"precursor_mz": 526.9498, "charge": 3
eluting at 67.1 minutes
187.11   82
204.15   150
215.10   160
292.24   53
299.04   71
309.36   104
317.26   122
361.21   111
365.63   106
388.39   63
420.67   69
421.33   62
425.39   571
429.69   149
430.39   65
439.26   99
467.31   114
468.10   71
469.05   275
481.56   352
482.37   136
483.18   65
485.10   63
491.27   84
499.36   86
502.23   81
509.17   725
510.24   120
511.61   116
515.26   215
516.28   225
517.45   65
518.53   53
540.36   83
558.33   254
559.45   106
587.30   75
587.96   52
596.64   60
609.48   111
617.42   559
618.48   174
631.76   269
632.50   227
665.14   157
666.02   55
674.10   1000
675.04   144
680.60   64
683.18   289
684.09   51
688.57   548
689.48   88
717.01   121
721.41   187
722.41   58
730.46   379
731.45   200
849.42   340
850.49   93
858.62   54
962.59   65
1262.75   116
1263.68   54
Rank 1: TLEDVYQLTQAIGK, near certain
Elemental formula: C70H115N17O24
Monoisotopic mass: 1577.8301 Da
Error: -1.6 ppm
Share of listed intensity explained: 68%
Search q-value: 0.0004
Order taken from the database: T1-L2, E3-V5
Labelled peaks: 674.10 y12-H2O++, 425.39 b7++, 617.42 y6, 688.57 b12++, 730.46 y7, 481.56 b8++, 849.42 b7, 683.18 y12++, 631.76 b11++, 558.33 b5, 516.28 y5, 731.45 y7 isotope, 721.41 b6, 215.10 b2, 204.15 y2, 429.69 y8++, 317.26 y3, 717.01 b13++, 511.61 y9++, 1262.75 b11, 361.21 b6++, 609.48 y11-H2O++, 365.63 y7++, 559.45 b5 isotope, 309.36 y6++, 850.49 b7 isotope, 499.36 y5-NH3, 540.36 b5-H2O, 187.11 y2-NH3 or a2, 587.30 b10-H2O++, 962.59 b8, 517.45 y5 isotope, 388.39 y4, 722.41 b6 isotope, 1263.68 b11 isotope, 858.62 y8

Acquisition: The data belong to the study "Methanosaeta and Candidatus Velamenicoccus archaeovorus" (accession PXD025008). Conditions of this sample: run type: fraction series; organism: Methanosaeta and Candidatus Velamenicoccus archaeovorus (enrichment culture); material: cells; medium: methanogenic medium with limonene as carbon source; fraction: gel slice 01. Proteins were cut into peptides with trypsin. The peptide ions were fragmented by CID; the mass spectrometer was LTQ Orbitrap Velos. Fragment tolerance: 0.5 m/z.